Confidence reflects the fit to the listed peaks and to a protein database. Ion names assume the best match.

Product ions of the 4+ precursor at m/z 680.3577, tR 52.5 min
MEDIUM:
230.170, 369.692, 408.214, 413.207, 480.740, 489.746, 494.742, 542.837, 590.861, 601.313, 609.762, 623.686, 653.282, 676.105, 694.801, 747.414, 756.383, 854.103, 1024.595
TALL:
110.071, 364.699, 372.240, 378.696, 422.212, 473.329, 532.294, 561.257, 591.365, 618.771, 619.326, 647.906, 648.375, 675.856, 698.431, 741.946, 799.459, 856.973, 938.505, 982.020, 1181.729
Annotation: 473.329 (y2 +PK[TMT6plex]), 372.240 (y4++ +RN), 542.837 (y7++ +LID), 1181.729 (y8 +P), 591.365 (y8++), 647.906 (y9++ +L), 698.431 (y10++ +T), 741.946 (y11++ +S), 799.459 (y12++ +D), 856.973 (y13++ +D), 938.505 (y14++ +Y), 982.020 (y15++ +S), 532.294 (b3 +[TMT6plex]-SQS), 619.326 (b4 +S), 756.383 (b5 +H), 378.696 (b5++), 422.212 (b6++ +S), 561.257 (b8++ +YD), 618.771 (b9++ +D), 601.313 (b4-H2O), 369.692 (b5-H2O++), 413.207 (b6-H2O++), 494.742 (b7-H2O++), 609.762 (b9-H2O++), 653.282 (b10-H2O++), 675.856 (p-H2O++++), 676.105 (p-NH3++++), 110.071 (imm. H), 230.170 (intact tag)
ID: [TMT6plex]-SQSSHSYDDSTLPLIDRNPK[TMT6plex]
Assignment confidence: 99%
Mods: a TMT 6/10/11-plex tag on the N-terminus and a TMT 6/10/11-plex tag on K20
Chemical formula: C111[13C]8H190N30[15N]2O40
Theoretical neutral mass: 2717.4026 Da
Mass error: -0.3 ppm
Explained intensity: 84%
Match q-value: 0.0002
Protein: Catenin delta 1 (CTNND1, A0ABI8A0H2)
Residues: 859-878
Measured neutral mass: 2717.402 Da

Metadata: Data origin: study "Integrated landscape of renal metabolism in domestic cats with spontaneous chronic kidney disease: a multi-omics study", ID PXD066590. This sample is of Felis catus origin. Sample conditions: material: kidney medulla. The protease here was trypsin. Mass spectrometer used: Orbitrap Fusion Lumos.